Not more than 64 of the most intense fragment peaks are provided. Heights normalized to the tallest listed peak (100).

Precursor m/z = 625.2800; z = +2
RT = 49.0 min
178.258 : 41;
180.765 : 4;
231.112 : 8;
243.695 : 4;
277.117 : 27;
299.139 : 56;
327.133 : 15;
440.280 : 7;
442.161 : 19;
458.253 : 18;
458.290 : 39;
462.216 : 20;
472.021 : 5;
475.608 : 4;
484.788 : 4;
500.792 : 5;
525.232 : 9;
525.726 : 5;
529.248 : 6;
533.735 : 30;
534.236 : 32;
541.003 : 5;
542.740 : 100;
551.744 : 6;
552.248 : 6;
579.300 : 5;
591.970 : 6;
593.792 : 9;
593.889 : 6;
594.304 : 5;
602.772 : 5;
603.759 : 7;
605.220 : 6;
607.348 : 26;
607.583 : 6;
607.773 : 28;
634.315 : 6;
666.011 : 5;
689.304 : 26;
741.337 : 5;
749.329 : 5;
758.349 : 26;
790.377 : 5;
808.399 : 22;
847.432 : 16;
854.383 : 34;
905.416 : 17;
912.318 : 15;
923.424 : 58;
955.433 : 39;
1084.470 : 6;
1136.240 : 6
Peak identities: y6 (808.399), y7 (923.424), y7 2+ (462.216), b2 (327.133), b3 (442.161), b6 (854.383), b7 (955.433), b8 (1084.470), b8 2+ (542.740), y2-H2O (277.117), y4-H2O (525.232), y7-H2O (905.416), b4-H2O (552.248), b5-H2O (689.304), b8-H2O 2+ (533.735), a2 (299.139), b8-H2O 2+ M+1 (534.236)
Best match: YYDKHFTEF (99%)
Mods: none; Chemical formula: C61H76N12O17; Monoisotopic mass: 1248.5451 Da; Error: +0.2 ppm; Bonds covered: 5 of 8; Organism: Homo sapiens; Order taken from the database: K4-F6

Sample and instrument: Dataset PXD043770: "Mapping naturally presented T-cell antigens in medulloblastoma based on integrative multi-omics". In terms of species, the sample is from Homo sapiens. The experiment did not involve protease digestion of the sample. Setup: Orbitrap Fusion Lumos, CID.